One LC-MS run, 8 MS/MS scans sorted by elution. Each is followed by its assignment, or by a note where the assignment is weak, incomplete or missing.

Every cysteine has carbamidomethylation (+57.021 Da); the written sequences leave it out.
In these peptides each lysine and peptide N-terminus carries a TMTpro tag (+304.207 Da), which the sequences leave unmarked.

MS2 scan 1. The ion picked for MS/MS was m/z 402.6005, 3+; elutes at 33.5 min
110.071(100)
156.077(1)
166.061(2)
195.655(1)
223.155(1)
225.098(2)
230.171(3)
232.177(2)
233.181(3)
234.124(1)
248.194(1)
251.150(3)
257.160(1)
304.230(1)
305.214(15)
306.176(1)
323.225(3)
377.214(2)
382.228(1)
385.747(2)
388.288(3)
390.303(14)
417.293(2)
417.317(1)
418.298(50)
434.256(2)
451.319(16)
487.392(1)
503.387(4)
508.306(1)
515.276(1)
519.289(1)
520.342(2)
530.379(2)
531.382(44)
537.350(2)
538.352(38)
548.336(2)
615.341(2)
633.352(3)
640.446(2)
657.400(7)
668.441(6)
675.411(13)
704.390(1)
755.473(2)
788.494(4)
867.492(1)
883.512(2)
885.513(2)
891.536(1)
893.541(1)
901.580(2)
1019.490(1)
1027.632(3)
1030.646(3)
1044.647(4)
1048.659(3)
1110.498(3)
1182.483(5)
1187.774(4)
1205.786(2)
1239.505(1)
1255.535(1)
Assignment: none found
Observed mass: 1204.780 Da

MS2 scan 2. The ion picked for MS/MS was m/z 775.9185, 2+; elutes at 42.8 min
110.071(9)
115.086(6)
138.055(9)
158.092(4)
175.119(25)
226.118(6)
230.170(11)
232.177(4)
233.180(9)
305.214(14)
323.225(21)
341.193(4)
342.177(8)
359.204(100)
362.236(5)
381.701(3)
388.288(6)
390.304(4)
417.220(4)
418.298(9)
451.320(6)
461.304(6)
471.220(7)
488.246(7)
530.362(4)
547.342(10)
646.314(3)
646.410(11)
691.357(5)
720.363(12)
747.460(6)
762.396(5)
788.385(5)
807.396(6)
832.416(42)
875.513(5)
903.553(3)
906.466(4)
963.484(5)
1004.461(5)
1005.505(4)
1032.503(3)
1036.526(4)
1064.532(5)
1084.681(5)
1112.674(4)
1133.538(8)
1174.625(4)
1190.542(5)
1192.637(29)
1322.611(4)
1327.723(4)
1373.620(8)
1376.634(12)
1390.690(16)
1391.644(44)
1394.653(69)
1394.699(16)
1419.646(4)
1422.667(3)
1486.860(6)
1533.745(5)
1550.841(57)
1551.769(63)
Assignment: LEVTQTTDPSR (moderate)
Observed mass: 1549.822 Da
Peak identities: {"y1 +R": 175.119, "y3 +PS": 359.204, "y10": 1133.538, "b1 +L": 418.298, "b2 +E": 547.342, "b3 +V": 646.410, "b4 +T": 747.460, "b5 +Q": 875.513, "b8 +TTD": 1192.637, "y1-NH3": 158.092, "y3-H2O": 341.193, "y3-NH3": 342.177, "b8-H2O": 1174.625, "a1": 390.304, "parent": 1550.841, "cleaved tag": 305.214}
Looks chimeric with: GWGDSVGTPSER, 2+, precursor 776.39. Ions: y4 488.246, y6 646.314, b4 720.363, b5 807.396, y8 832.416, b6 906.466, b7 963.484, y10 1004.461, b8 1064.532, y11 1190.542

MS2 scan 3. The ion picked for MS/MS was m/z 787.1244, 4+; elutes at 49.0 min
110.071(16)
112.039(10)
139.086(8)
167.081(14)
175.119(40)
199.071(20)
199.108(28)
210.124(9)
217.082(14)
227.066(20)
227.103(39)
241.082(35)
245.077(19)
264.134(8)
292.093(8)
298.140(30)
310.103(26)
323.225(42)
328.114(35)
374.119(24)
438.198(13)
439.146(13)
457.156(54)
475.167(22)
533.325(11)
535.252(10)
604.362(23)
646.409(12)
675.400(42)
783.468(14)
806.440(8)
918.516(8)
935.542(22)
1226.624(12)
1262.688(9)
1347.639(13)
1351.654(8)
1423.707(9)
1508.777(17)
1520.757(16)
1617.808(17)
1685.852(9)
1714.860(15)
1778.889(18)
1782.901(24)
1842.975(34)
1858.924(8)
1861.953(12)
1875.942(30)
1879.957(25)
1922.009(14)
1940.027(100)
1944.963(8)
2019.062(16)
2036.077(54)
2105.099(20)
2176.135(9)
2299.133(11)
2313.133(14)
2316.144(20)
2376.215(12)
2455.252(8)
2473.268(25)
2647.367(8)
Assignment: no peptide assigned
Observed mass: 3144.468 Da

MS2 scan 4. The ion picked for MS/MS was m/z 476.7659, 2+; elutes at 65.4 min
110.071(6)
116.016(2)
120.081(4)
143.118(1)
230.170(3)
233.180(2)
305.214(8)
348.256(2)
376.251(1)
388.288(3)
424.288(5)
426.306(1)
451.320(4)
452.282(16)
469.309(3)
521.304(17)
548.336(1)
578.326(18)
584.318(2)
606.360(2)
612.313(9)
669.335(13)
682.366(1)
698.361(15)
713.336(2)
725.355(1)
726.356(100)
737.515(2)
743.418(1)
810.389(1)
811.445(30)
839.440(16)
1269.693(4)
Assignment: not identified
Observed mass: 951.517 Da

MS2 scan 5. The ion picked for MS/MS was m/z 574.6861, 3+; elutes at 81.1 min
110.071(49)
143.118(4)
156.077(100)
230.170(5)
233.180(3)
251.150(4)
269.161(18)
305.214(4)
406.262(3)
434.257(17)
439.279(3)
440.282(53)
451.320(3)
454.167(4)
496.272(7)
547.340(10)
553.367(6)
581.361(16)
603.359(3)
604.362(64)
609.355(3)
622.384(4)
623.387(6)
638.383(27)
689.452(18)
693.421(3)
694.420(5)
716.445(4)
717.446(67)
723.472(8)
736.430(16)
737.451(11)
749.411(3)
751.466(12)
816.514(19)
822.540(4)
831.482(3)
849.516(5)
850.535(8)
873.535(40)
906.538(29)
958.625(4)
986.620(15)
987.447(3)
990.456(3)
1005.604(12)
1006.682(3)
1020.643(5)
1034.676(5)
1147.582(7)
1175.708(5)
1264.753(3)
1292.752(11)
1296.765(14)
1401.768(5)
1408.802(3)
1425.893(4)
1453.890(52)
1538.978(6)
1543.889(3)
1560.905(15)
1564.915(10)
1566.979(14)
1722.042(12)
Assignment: no peptide assigned
Observed mass: 1721.036 Da

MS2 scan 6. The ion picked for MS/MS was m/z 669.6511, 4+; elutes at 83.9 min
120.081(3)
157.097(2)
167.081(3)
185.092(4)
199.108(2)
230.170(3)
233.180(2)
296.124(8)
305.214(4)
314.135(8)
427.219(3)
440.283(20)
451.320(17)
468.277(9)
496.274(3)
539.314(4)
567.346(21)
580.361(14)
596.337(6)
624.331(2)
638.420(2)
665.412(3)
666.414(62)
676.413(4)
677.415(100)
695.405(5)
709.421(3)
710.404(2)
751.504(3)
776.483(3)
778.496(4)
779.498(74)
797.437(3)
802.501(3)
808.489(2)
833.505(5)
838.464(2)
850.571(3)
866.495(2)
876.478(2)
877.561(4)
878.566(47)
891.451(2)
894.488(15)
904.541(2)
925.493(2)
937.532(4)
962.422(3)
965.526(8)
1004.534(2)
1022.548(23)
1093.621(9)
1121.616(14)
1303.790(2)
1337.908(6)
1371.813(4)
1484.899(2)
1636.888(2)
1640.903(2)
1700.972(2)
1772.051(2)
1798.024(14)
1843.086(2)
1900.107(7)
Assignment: unidentified
Observed mass: 2674.575 Da

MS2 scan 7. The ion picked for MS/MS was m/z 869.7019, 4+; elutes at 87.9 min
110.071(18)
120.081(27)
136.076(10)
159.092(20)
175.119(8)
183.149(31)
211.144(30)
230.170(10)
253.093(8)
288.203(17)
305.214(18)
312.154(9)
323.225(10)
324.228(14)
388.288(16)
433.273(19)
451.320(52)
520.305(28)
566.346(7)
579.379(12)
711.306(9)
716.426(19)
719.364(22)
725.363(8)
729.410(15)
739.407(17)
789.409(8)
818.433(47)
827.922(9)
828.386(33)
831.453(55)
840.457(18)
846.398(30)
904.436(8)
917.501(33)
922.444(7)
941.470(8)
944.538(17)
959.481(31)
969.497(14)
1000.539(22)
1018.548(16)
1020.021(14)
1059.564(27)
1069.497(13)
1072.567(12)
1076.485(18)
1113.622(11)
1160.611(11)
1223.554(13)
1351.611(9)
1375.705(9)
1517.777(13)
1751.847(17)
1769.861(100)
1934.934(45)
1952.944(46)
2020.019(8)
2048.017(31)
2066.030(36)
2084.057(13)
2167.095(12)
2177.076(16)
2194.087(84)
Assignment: unidentified
Observed mass: 3474.778 Da

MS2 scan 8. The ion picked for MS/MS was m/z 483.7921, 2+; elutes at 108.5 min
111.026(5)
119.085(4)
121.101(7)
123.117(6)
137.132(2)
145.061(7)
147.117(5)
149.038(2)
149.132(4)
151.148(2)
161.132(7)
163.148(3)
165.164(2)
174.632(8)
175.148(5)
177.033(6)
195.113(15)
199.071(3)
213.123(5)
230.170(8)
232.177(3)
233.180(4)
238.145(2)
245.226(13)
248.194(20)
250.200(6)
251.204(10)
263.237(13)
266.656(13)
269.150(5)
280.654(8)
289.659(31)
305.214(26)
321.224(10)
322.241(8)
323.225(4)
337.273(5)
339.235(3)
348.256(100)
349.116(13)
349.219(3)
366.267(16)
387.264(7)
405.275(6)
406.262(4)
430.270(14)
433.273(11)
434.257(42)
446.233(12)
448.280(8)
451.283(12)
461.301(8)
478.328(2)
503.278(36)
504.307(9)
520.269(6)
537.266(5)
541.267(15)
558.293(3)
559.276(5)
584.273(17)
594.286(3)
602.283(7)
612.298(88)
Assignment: no confident match
Observed mass: 965.570 Da

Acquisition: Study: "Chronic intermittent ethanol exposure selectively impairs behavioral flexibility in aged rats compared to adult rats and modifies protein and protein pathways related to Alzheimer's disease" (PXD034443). Organism(s): Rattus norvegicus. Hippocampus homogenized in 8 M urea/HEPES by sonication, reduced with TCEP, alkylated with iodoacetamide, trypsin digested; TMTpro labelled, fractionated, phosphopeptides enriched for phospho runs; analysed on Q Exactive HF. Recorded for this sample: material: hippocampus; time: aged (70 weeks old at start); tmt mix: ethanol gavage and water gavage rats; fraction: 19. The protein sample was treated with trypsin for digestion. Data acquired on Q Exactive HF.